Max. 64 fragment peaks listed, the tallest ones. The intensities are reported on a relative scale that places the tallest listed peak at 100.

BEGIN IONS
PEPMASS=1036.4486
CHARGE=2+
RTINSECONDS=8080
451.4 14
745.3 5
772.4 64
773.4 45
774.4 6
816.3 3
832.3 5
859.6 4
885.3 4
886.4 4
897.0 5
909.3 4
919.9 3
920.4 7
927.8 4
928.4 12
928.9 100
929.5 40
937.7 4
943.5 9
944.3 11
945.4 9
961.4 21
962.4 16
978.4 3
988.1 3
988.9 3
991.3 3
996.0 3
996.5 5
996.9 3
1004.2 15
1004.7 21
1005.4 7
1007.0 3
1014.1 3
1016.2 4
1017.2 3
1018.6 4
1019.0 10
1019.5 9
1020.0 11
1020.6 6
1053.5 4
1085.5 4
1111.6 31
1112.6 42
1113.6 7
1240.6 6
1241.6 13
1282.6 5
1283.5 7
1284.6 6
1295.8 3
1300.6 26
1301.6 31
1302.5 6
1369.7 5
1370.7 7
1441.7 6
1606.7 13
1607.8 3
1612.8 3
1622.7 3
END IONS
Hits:
1. SEPM(ox)GNAEEPEIPYSYSR [0.90]
Modified residues: oxidation on M4 | Formula: C88H130N22O34S | Calculated monoisotopic mass: 2070.8841 Da | Intensity explained: 32% | Cleavages seen: 5 of 17 | From protein: Zinc finger protein Aiolos (IKZF3, Q9UKT9) | Protein positions: 74-91 | Organism: Homo sapiens | Precursor neutral mass: 2070.883 Da | Order taken from the database: S1-E2, P3-E8, P10-E11, P13-R18
Peak identities: y6 772.4; b8 832.3; y7 885.3; y16^2 928.4; b9-18 943.5; b9-17 944.3; b9-17 iso1 945.4; b9 961.4; b9 iso1 962.4; y8-18 996.5; y9 1111.6; y10 1240.6; b12-18 1282.6; b12-17 1283.5; b12-17 iso1 1284.6; b12 1300.6

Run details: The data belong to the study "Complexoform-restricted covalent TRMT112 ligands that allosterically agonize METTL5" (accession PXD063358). Sample organism: Homo sapiens. Proteolysis was carried out with trypsin. Dissociation method: CID. Low-resolution MS/MS; allow 0.5 m/z on fragment masses.